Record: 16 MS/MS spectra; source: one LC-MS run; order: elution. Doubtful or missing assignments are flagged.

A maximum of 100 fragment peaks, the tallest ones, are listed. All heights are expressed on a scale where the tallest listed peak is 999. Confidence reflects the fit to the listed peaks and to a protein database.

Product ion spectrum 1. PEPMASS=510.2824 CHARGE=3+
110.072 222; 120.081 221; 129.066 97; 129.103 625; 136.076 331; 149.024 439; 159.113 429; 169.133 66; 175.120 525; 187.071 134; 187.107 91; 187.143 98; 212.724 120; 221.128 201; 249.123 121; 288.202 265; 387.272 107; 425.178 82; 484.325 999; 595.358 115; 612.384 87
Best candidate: SVKSELSGEQPVLR (very likely, 90%)
Calculated monoisotopic mass: 1527.8257 Da
Share of listed intensity explained: 51%
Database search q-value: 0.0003
Order not shown by the fragments: S1-V2, K3-E9
Ion assignments: 159.113 (a_2), 175.120 (y_1), 187.071 (GE internal), 187.107 (b_2), 288.202 (y_2), 387.272 (y_3), 484.325 (y_4), 595.358 (y_5-NH3), 612.384 (y_5)

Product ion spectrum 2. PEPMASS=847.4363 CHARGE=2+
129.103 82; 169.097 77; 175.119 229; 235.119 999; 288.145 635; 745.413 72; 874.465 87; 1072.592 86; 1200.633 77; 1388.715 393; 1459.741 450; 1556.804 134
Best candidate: HPAGMQVVLGTTTPER (very likely, 90%)
Calculated monoisotopic mass: 1692.8617 Da
Share of listed intensity explained: 93%
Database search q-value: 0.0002
Order not shown by the fragments: G4-Q6, L9-E15
Ion assignments: 169.097 (PA internal), 175.119 (y_1), 235.119 (b_2), 288.145 (b_3-H2O), 874.465 (y_8), 1072.592 (y_10), 1388.715 (y_13), 1459.741 (y_14), 1556.804 (y_15)

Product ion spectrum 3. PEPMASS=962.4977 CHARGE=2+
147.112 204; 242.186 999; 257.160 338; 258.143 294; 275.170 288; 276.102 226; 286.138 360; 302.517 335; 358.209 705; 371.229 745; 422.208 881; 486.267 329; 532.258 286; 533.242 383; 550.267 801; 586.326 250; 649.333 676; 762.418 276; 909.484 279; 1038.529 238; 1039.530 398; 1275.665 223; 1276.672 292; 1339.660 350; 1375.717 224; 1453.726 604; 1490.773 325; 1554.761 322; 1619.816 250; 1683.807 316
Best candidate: LKETNSNVEFLVQM[Oxidation]QK (near certain, 99%)
Calculated monoisotopic mass: 1922.9772 Da
Share of listed intensity explained: 71%
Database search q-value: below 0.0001
Order not shown by the fragments: L1-K2, T4-N5, S6-V8
Ion assignments: 147.112 (y_1), 242.186 (b_2), 257.160 (y_2-H2O), 258.143 (y_2-NH3), 275.170 (y_2), 276.102 (QM[Oxidation] internal), 358.209 (y_3-CH4SO), 371.229 (b_3), 422.208 (y_3), 486.267 (y_4-CH4SO), 532.258 (y_4-H2O), 533.242 (y_4-NH3), 550.267 (y_4), 586.326 (b_5), 649.333 (y_5), 762.418 (y_6), 909.484 (y_7), 1038.529 (y_8), 1275.665 (b_11), 1276.672 (b_11 isotope)

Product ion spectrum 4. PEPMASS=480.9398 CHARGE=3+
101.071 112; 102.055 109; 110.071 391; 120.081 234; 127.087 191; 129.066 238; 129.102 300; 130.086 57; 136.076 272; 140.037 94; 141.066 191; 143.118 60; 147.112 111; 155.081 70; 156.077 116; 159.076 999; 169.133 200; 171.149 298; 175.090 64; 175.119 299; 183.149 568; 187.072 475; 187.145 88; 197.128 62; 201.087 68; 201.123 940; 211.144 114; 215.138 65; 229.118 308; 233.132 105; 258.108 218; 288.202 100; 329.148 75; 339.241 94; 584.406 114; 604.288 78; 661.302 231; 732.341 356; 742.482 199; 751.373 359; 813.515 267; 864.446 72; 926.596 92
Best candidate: DAAGAELASAPLKVK (near certain, 99%)
Calculated monoisotopic mass: 1439.7984 Da
Share of listed intensity explained: 33%
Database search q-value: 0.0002
Order not shown by the fragments: D1-A2, G4-E6, S9-A10, P11-V14
Ion assignments: 102.055 (imm(E)), 129.102 (y_1-H2O), 130.086 (y_1-NH3), 147.112 (y_1), 159.076 (a_2), 187.072 (b_2), 258.108 (b_3), 329.148 (AGAE internal), 339.241 (PLK internal), 584.406 (y_5), 742.482 (y_7), 813.515 (y_8), 926.596 (y_9)

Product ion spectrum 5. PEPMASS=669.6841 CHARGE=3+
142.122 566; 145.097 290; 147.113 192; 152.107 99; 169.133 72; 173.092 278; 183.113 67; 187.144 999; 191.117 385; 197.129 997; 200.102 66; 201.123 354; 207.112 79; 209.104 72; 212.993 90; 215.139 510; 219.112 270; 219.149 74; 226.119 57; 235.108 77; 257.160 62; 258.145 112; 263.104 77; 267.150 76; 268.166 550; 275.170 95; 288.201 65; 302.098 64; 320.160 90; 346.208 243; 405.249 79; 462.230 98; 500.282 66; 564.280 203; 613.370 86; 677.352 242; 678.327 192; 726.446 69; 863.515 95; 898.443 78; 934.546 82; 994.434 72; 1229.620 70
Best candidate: ITAFFDGEKAHILAM[Oxidation]AQK (very likely, 90%)
Calculated monoisotopic mass: 2006.0295 Da
Share of listed intensity explained: 70%
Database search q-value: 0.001
Order not shown by the fragments: I1-T2, A3-L13, A14-M15
Ion assignments: 145.097 (TA-CO internal), 147.113 (y_1), 173.092 (TA internal), 187.144 (a_2), 191.117 (AF-CO internal), 197.129 (b_2-H2O), 200.102 (AQ internal), 209.104 (AH internal), 215.139 (b_2), 219.112 (AF internal), 235.108 (FD-CO internal), 257.160 (y_2-H2O), 258.145 (y_2-NH3), 263.104 (FD internal), 268.166 (b_3-H2O), 275.170 (y_2), 302.098 (DGE internal), 320.160 (TAF internal), 346.208 (y_3), 500.282 (y_5-CH4SO), 564.280 (y_5), 613.370 (y_6-CH4SO), 726.446 (y_7-CH4SO), 934.546 (y_9-CH4SO)

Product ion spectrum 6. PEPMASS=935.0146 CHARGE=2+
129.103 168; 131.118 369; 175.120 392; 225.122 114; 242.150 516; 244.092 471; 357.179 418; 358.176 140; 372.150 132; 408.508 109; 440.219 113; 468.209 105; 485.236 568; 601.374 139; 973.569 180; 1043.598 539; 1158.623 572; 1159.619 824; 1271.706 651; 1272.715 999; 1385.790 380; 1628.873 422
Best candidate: LQNEILDASNGLGAAVKR (very likely, 90%)
Calculated monoisotopic mass: 1868.0116 Da
Share of listed intensity explained: 68%
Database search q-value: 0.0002
Order not shown by the fragments: L1-Q2, N3-E4, A8-L12, G13-K17
Ion assignments: 175.120 (y_1), 225.122 (b_2-NH3), 242.150 (b_2), 244.092 (NE internal), 357.179 (NEI internal), 372.150 (QNE internal), 468.209 (b_4-NH3), 485.236 (b_4), 601.374 (y_6), 1043.598 (y_11), 1158.623 (y_12), 1271.706 (y_13), 1272.715 (y_13 isotope)

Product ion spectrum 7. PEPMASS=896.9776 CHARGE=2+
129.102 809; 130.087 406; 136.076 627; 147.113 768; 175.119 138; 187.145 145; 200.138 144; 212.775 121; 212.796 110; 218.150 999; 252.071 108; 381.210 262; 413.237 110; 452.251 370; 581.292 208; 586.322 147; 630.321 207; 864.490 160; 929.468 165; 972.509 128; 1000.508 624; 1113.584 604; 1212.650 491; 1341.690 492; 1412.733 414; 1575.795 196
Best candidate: LTGRSDEAVALVEAYAK (near certain, 99%)
Calculated monoisotopic mass: 1791.9367 Da
Share of listed intensity explained: 93%
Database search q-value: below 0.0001
Order not shown by the fragments: L1-D6, E7-V9
Ion assignments: 129.102 (y_1-H2O), 130.087 (y_1-NH3), 136.076 (imm(Y)), 147.113 (y_1), 187.145 (a_2), 200.138 (y_2-H2O), 218.150 (y_2), 381.210 (y_3), 413.237 (ALVE internal), 452.251 (y_4), 581.292 (y_5), 630.321 (b_6), 864.490 (y_8), 929.468 (b_9), 972.509 (a_10), 1000.508 (b_10), 1113.584 (b_11), 1212.650 (b_12), 1341.690 (b_13), 1412.733 (b_14), 1575.795 (b_15)

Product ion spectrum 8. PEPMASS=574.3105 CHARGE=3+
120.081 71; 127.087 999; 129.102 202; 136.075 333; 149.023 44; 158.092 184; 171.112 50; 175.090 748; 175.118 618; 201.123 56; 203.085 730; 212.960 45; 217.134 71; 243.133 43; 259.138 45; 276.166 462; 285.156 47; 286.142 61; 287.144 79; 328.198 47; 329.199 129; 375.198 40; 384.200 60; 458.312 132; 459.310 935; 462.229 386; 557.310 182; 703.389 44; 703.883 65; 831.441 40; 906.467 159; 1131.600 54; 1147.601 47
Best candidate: AMLPFRVPAYIGETR (very likely, 90%)
Calculated monoisotopic mass: 1719.9130 Da
Share of listed intensity explained: 53%
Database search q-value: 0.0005
Order not shown by the fragments: A1-M2, L3-V7, P8-I11, G12-E13
Ion assignments: 120.081 (imm(F)), 136.075 (imm(Y)), 158.092 (y_1-NH3), 171.112 (IG internal), 175.090 (a_2), 175.118 (y_1), 203.085 (b_2), 259.138 (y_2-NH3), 276.166 (y_2), 462.229 (y_4), 906.467 (y_8)

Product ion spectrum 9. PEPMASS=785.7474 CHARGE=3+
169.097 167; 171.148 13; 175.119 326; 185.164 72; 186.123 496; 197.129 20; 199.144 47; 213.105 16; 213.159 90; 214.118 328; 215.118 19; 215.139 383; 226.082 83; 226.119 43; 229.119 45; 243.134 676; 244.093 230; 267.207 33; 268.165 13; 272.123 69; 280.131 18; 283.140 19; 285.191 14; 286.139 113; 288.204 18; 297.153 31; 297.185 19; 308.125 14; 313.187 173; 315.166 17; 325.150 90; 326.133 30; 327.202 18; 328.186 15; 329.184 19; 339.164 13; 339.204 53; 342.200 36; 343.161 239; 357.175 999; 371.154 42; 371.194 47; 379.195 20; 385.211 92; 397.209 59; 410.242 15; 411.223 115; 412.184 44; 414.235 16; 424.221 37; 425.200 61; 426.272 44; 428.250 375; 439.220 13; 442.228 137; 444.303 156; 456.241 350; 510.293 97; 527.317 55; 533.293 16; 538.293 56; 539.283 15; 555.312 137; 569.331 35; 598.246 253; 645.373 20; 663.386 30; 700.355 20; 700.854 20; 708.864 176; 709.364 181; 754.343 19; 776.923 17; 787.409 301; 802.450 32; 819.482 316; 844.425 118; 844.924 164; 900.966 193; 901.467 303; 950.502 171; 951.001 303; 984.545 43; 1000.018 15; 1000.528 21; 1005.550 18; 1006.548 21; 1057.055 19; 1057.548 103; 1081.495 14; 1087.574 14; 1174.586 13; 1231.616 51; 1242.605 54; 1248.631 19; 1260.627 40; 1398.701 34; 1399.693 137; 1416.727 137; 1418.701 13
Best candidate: IENVVIDGVPAGGEADFVELRR (near certain, 99%)
Calculated monoisotopic mass: 2354.2230 Da
Share of listed intensity explained: 82%
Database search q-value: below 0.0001
Order not shown by the fragments: I1-E2, D7-V9, P10-A11, G12-E14, A15-D16, F17-E19, L20-R21
Ion assignments: 169.097 (PA internal), 171.148 (VV-CO internal), 175.119 (y_1), 185.164 (VI-CO internal), 186.123 (NV-CO internal), 197.129 (VP internal), 199.144 (VV internal), 213.159 (VI internal), 214.118 (NV internal), 215.139 (a_2), 226.082 (EN-H2O internal), 226.119 (PAG internal), 229.119 (ID internal), 243.134 (b_2), 244.093 (EN internal), 268.165 (VPA internal), 272.123 (DGV internal), 283.140 (PAGG internal), 286.139 (IDG internal), 313.187 (NVV internal), 325.150 (ENV-H2O internal), 328.186 (VID internal), 329.184 (a_3), 339.164 (b_3-H2O), 342.200 (VEL internal), 343.161 (ENV internal), 357.175 (b_3), 410.242 (y_6^2), 412.184 (PAGGE internal), 426.272 (NVVI internal), 428.250 (a_4), 439.220 (b_4-NH3), 442.228 (ENVV internal), 444.303 (y_3), 456.241 (b_4), 527.317 (a_5), 538.293 (b_5-NH3), 555.312 (b_5), 700.355 (y_13-NH3^2), 700.854 (y_13-NH3^2 isotope), 708.864 (y_13^2), 709.364 (y_13^2 isotope), 802.450 (y_6-NH3), 819.482 (y_6), 844.425 (y_16^2), 844.924 (y_16^2 isotope), 900.966 (y_17^2), 901.467 (y_17^2 isotope), 950.502 (y_18^2), 951.001 (y_18^2 isotope), 1005.550 (y_8), 1006.548 (y_8 isotope), 1057.055 (y_20^2), 1174.586 (y_10-NH3), 1231.616 (y_11-NH3), 1248.631 (y_11), 1398.701 (y_13-H2O), 1399.693 (y_13-NH3), 1416.727 (y_13)

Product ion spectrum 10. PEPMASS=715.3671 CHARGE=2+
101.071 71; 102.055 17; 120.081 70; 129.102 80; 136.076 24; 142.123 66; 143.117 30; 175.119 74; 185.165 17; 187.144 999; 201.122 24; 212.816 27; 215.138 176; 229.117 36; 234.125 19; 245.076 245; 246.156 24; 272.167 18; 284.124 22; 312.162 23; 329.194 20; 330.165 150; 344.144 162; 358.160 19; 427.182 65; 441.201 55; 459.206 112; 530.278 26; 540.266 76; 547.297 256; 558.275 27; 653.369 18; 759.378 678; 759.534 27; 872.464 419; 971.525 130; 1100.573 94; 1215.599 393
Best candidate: TIDEVLPDAFGPR (near certain, 99%)
Calculated monoisotopic mass: 1428.7249 Da
Share of listed intensity explained: 90%
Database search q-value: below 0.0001
Order not shown by the fragments: T1-I2, P7-D8, A9-F10, G11-P12
Ion assignments: 102.055 (imm(E)), 120.081 (imm(F)), 175.119 (y_1), 187.144 (a_2), 201.122 (ID-CO internal), 215.138 (b_2), 229.117 (ID internal), 245.076 (DE internal), 284.124 (PDA internal), 312.162 (y_3-NH3), 329.194 (y_3), 330.165 (b_3), 344.144 (DEV internal), 358.160 (IDE internal), 441.201 (b_4-H2O), 459.206 (b_4), 530.278 (a_5), 540.266 (b_5-H2O), 547.297 (y_5), 558.275 (b_5), 759.378 (y_7), 872.464 (y_8), 971.525 (y_9), 1100.573 (y_10), 1215.599 (y_11)

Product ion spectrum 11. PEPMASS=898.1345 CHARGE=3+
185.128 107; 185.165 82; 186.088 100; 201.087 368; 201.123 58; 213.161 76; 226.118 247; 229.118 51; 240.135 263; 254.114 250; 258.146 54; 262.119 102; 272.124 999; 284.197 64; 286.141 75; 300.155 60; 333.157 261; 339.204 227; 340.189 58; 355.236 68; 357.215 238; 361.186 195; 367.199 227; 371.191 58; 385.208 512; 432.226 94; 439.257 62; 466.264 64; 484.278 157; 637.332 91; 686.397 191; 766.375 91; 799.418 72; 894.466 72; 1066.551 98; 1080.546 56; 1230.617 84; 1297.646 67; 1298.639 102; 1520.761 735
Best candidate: EAALVANFVEKPDLETAKEYIADR (very likely, 90%)
Calculated monoisotopic mass: 2691.3756 Da
Share of listed intensity explained: 81%
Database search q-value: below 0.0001
Order not shown by the fragments: E1-A2, A6-K11, P12-E15, T16-A17, Y20-I21, A22-R24
Ion assignments: 185.128 (AL internal), 185.165 (LV-CO internal), 186.088 (AN internal), 201.087 (b_2), 201.123 (VE-CO internal), 213.161 (LV internal), 229.118 (VE internal), 240.135 (EK-H2O internal), 254.114 (b_3-H2O), 258.146 (EK internal), 262.119 (NF internal), 272.124 (b_3), 284.197 (ALV internal), 300.155 (IAD internal), 333.157 (ANF internal), 355.236 (AALV internal), 357.215 (a_4), 361.186 (y_3), 367.199 (b_4-H2O), 385.208 (b_4), 432.226 (VANF internal), 466.264 (b_5-H2O), 484.278 (b_5), 637.332 (y_5), 766.375 (y_6), 894.466 (y_7), 1066.551 (y_9), 1520.761 (y_13)

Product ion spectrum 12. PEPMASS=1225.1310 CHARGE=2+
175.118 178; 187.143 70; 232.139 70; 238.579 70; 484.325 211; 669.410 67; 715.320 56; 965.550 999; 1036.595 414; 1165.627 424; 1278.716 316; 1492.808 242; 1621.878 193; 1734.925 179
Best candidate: TIEGAGGELEDVIEAPQAGQPLVR (very likely, 90%)
Calculated monoisotopic mass: 2448.2496 Da
Share of listed intensity explained: 96%
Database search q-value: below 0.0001
Order not shown by the fragments: T1-E8, D11-V12, P16-A18, G19-Q20, P21-V23
Ion assignments: 175.118 (y_1), 187.143 (a_2), 484.325 (y_4), 669.410 (y_6), 715.320 (b_8), 965.550 (y_9), 1036.595 (y_10), 1165.627 (y_11), 1278.716 (y_12), 1492.808 (y_14), 1621.878 (y_15), 1734.925 (y_16)

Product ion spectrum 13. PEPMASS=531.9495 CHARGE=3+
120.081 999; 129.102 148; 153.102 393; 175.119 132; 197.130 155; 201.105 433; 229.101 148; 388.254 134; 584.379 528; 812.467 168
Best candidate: FGETFTVPMPVIQK (toss-up, 60%)
Ion assignments: 120.081 (imm(F)), 129.102 (y_1-H2O), 197.130 (VP internal), 201.105 (PM-CO internal), 229.101 (PM internal), 388.254 (y_3), 584.379 (y_5), 812.467 (y_7)

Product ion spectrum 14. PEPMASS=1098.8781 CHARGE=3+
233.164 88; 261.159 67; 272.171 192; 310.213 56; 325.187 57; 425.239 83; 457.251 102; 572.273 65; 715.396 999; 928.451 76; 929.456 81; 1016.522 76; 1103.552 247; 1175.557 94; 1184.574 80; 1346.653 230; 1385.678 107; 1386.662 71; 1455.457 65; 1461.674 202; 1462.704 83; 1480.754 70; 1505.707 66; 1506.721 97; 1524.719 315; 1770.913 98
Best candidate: IFADTRTPASDFTTPVIDGWSDSVPGSDVLK (very likely, 90%)
Calculated monoisotopic mass: 3293.6092 Da
Share of listed intensity explained: 68%
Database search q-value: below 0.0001
Order not shown by the fragments: I1-F2, A3-D11, F12-T14, P15-I17, G19-W20, D22-V24, P25-K31
Ion assignments: 233.164 (a_2), 261.159 (b_2), 310.213 (PVI internal), 425.239 (PVID internal), 715.396 (y_7), 1016.522 (y_10), 1103.552 (y_11), 1175.557 (b_11), 1346.653 (y_13), 1461.674 (y_14), 1506.721 (b_14-H2O), 1524.719 (b_14)
Further peaks fit a co-eluting peptide: VAVTGPLADDAQTQLGDWAGGSGQAGWLDGQPR, charge 3, m/z 1098.86; its peaks: 272.171 (y_2), 457.251 (y_4), 572.273 (y_5), 1184.574 (y_11), 1480.754 (b_15)

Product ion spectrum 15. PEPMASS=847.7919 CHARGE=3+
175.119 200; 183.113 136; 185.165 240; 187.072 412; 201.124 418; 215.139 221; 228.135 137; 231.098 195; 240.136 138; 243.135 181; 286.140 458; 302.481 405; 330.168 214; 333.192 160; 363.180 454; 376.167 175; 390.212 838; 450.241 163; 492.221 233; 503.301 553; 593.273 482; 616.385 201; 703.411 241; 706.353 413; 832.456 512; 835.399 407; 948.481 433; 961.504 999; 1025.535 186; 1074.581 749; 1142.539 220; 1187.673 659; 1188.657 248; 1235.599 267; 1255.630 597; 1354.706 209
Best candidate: IGGAGLRDSPTTEVLLEESILGWK (near certain, 99%)
Calculated monoisotopic mass: 2540.3486 Da
Share of listed intensity explained: 58%
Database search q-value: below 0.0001
Order not shown by the fragments: I1-G3, A4-T11, T12-E13, W23-K24
Ion assignments: 183.113 (SI-H2O internal), 201.124 (SI internal), 215.139 (LE-CO internal), 228.135 (b_3), 231.098 (TE internal), 243.135 (LE internal), 330.168 (TEV internal), 333.192 (y_2), 390.212 (y_3), 503.301 (y_4), 616.385 (y_5), 703.411 (y_6), 832.456 (y_7), 961.504 (y_8), 1025.535 (b_11), 1074.581 (y_9), 1187.673 (y_10), 1255.630 (b_13), 1354.706 (b_14)
Further peaks fit a co-eluting peptide: EGVVTVEESQTFGTELELTEGMR, charge 3, m/z 847.74; its peaks: 175.119 (y_1), 187.072 (b_2), 286.140 (b_3), 363.180 (y_3), 492.221 (y_4), 593.273 (y_5), 706.353 (y_6), 835.399 (y_7), 948.481 (y_8), 1235.599 (y_11)

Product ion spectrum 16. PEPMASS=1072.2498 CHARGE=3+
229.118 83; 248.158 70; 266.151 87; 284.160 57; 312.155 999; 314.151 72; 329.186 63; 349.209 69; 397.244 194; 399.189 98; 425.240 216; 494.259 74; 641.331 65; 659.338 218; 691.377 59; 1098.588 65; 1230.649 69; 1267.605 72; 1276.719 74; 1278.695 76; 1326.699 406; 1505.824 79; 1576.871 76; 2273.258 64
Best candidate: FSPVDLPSVPATSVQLAAGTPLRDYLGITTK (toss-up, 60%)
Ion assignments: 248.158 (y_2), 266.151 (SPV-H2O internal), 284.160 (SPV internal), 312.155 (PVD internal), 314.151 (b_3-H2O), 349.209 (y_3), 397.244 (LPSV internal), 399.189 (SPVD internal), 425.240 (PVDL internal), 641.331 (b_6-H2O), 659.338 (b_6), 1276.719 (y_11), 1278.695 (y_25^2), 1505.824 (y_14), 1576.871 (y_15), 2273.258 (y_22)

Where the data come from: Sample species: Microbacterium sp. Recorded for this sample: strain: HG3. Proteolysis: trypsin. MS used: Q Exactive HF.